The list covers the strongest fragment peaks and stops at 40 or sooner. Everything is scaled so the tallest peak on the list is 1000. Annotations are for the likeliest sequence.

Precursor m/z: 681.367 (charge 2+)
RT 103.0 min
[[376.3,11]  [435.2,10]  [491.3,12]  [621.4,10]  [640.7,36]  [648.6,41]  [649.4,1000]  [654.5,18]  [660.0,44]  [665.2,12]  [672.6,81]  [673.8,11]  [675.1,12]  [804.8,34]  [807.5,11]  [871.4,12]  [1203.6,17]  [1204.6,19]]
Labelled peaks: 376.3 -> y_1 +K[TMT6plex]; 672.6 -> precursor-H2O++
What it could be:
1. [TMT6plex]-NFYNM[Oxidation]AK[TMT6plex] - 60%
2. something unlisted - 40%
Measured neutral mass: 1360.719 Da

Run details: Sample organism: Rattus norvegicus. Conditions of this sample: strain: Han Wistar (RjHan:WI); time: 12 weeks on diet; diet: CDAA and CSAA animals mixed in one TMT plex. The proteins underwent trypsin digestion. The instrument in this experiment was Orbitrap Fusion Lumos; ions were fragmented by CID. Expect fragment mass errors of up to 0.5 m/z.